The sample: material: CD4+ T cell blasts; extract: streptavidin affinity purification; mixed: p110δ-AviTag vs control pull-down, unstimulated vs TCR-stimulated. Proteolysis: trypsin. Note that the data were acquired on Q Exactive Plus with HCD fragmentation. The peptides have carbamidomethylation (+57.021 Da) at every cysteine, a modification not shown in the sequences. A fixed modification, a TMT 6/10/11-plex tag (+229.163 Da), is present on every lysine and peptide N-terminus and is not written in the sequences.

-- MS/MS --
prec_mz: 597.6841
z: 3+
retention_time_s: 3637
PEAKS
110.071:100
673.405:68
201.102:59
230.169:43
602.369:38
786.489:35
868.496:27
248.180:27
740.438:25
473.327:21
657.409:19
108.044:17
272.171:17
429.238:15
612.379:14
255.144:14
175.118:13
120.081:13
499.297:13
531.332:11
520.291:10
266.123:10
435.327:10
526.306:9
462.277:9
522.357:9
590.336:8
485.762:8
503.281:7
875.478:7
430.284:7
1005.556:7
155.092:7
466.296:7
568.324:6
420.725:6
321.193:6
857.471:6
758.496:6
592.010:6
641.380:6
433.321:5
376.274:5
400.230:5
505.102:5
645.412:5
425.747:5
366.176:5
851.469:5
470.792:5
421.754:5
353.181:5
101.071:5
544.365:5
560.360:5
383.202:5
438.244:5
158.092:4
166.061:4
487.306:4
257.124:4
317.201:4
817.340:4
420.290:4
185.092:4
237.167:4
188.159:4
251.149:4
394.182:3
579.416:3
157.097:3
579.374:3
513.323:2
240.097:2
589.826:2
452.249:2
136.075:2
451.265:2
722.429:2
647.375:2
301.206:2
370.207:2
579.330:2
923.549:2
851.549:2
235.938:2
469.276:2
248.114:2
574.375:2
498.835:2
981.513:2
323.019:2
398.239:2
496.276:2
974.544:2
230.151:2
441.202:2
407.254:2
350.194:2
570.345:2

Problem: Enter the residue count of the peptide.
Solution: 14 amino acid residues.

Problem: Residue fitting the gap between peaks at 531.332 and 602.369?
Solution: Observed 71.037, residue mass 71.037, matched to alanine (A).

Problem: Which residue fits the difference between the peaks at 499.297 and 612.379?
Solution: The gap amounts to 113.082; the matching residue is leucine or isoleucine (L/I) at residue mass 113.084.

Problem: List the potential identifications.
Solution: SLTAAIHQQLVQPR, 0.99

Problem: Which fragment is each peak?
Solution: {"101.07": "imm(Q)", "110.07": "imm(H)", "158.09": "y1-17", "175.12": "y1", "230.17": "whole tag", "251.15": "internal-IH", "255.14": "y2-17", "257.12": "internal-QQ", "266.12": "internal-HQ", "272.17": "y2", "317.20": "b1", "370.21": "internal-QQL", "383.20": "y3-17", "394.18": "internal-HQQ", "400.23": "y3", "430.28": "b2", "462.28": "b7^2", "469.28": "internal-QQLV", "499.30": "y4", "503.28": "y8^2", "513.32": "b3-18", "526.31": "b8^2", "531.33": "b3", "574.38": "a4", "590.34": "b9^2", "592.01": "parent-17^3", "602.37": "b4", "612.38": "y5", "645.41": "a5", "673.41": "b5", "740.44": "y6", "758.50": "a6", "786.49": "b6", "851.47": "y7-17", "868.50": "y7", "923.55": "b7", "1005.56": "y8"}

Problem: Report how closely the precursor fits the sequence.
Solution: Error in ppm: -3.4 (calculated m/z 597.6861).

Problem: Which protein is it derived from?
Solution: Active breakpoint cluster region-related protein (Abr, A0A571BG95), residues 160 to 173.

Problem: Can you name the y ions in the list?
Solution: y1, y2, y3, y4, y5, y6, y7 and y8.

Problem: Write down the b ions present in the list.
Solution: b1, b2, b3, b4, b5, b6, b7, b8 and b9.